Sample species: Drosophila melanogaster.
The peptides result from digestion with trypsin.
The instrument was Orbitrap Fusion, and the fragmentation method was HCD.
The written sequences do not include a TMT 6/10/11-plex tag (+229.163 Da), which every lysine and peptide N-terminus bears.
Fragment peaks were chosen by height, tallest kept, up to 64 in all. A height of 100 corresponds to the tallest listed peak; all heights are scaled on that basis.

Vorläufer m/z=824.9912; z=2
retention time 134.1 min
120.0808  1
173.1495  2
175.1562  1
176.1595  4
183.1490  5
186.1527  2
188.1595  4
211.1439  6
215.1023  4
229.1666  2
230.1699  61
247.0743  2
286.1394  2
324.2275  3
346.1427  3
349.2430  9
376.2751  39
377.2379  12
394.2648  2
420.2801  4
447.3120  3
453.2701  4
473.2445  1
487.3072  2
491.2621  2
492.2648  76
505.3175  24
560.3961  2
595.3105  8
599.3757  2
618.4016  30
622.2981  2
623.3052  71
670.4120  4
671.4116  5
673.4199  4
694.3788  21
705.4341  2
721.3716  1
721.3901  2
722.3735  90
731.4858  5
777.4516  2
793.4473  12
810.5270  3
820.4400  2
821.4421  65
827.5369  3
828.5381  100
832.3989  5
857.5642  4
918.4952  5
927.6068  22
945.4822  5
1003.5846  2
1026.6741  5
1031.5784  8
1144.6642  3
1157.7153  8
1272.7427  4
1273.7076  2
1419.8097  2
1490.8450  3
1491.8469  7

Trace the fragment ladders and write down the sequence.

The precursor at m/z 824.9912, charge 2+, has a neutral mass of 1647.968 Da.

y series read C-terminus first; origin at water plus a proton (19.018):
y1 376.2751: +357.2573 = K(+229.16)
y2 505.3175: +129.0424 = E
y3 618.4016: +113.0841 = L/I
y4 731.4858: +113.0842 = L/I
y5 828.5381: +97.0523 = P
y6 927.6068: +99.0687 = V
y7 1026.6741: +99.0673 = V
y8 1157.7153: +131.0412 = M
y9 1272.7427: +115.0274 = D
Interval from the last y ion to the full peptide (MH+): 376.23 = F with the terminal +229.16

b ladder, starting at 1.007 for a proton, read from the N-terminus:
b1 377.2379: +376.2306 = F with the terminal +229.16
b2 492.2648: +115.0269 = D
b3 623.3052: +131.0404 = M
b4 722.3735: +99.0683 = V
b5 821.4421: +99.0686 = V
b6 918.4952: +97.0531 = P
b7 1031.5784: +113.0832 = L/I
b8 1144.6642: +113.0858 = L/I
b9 1273.7076: +129.0434 = E
How far from the last b ion to MH+ minus water? 357.26 = K(+229.16)

Matched to FDMVVPILEK, 1647.968 Da calc. Note that the steps do not separate L from I.

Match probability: 99%
Marked peaks:
m/z 120.0808: imm(F)
m/z 183.1490: internal PI-28
m/z 211.1439: internal PI
m/z 230.1699: whole tag
m/z 247.0743: internal DM
m/z 324.2275: internal PIL
m/z 346.1427: internal DMV
m/z 349.2430: a1
m/z 376.2751: y1
m/z 377.2379: b1
m/z 453.2701: internal PILE
m/z 487.3072: y2-18
m/z 492.2648: b2
m/z 505.3175: y2
m/z 595.3105: a3
m/z 618.4016: y3
m/z 623.3052: b3
m/z 694.3788: a4
m/z 722.3735: b4
m/z 731.4858: y4
m/z 793.4473: a5
m/z 810.5270: y5-18
m/z 821.4421: b5
m/z 828.5381: y5
m/z 918.4952: b6
m/z 927.6068: y6
m/z 1003.5846: a7
m/z 1026.6741: y7
m/z 1031.5784: b7
m/z 1144.6642: b8
m/z 1157.7153: y8
m/z 1272.7427: y9
m/z 1273.7076: b9